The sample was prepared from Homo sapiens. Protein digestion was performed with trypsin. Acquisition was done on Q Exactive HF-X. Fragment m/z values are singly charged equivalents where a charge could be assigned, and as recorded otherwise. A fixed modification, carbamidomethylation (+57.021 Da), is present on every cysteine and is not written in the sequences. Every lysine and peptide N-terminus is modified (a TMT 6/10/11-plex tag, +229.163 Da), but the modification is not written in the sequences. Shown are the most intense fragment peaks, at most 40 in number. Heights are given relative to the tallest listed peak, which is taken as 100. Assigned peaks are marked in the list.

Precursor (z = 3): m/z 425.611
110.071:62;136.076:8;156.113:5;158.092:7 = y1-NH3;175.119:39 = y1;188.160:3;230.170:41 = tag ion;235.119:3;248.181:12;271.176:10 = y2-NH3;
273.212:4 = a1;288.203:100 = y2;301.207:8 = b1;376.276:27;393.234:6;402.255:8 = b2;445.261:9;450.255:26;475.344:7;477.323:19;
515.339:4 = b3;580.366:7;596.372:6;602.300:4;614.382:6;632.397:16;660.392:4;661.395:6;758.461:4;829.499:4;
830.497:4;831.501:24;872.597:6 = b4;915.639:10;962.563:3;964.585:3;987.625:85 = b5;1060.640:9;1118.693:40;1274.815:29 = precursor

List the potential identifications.
ATIKDIR
Confidence: probable, 85%
Close rivals: ATIKDLR, unlikely, 15%
The sequence fits with Ile and with Leu.

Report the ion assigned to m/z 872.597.
m/z 872.597 is identified as b4, representing the first 4 residues (ATIK), charge 1+.

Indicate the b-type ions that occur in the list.
b1, b2, b3, b4 and b5.